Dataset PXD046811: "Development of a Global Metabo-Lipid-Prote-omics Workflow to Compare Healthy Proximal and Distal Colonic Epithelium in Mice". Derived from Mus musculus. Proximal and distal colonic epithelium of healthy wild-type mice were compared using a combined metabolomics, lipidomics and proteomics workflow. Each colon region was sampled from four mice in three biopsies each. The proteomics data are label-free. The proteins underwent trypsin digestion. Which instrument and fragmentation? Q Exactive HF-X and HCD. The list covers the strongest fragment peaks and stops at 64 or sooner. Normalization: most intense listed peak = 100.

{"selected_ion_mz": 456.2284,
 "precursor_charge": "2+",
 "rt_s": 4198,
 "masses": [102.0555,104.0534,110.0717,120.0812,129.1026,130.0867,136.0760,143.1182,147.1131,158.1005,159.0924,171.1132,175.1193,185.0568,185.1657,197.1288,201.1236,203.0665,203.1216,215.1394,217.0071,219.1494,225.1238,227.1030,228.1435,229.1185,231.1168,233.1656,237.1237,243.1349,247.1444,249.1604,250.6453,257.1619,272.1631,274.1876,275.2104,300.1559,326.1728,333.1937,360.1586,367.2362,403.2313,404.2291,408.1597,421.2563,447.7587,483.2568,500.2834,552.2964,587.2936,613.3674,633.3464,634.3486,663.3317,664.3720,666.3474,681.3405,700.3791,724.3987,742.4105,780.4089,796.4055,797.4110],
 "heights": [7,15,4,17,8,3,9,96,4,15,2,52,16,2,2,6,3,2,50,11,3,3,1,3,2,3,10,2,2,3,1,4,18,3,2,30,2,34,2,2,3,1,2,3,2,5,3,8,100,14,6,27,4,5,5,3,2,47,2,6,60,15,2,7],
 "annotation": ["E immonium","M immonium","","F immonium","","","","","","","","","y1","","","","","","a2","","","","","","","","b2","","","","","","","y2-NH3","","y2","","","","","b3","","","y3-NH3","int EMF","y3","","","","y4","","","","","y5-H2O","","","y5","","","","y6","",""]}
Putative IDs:
* MVEMFVR (0.99)
Modifications: none; Calculated mass: 910.4405 Da; Intensity explained: 31%; Cleavages seen: 6 of 6; Protein match: BRISC and BRCA1-A complex member 1 (Babam1, Q3UI43); Residues: 131-137; Protein's organism: Mus musculus; Neutral mass: 910.442 Da; Residues the ladder does not order: none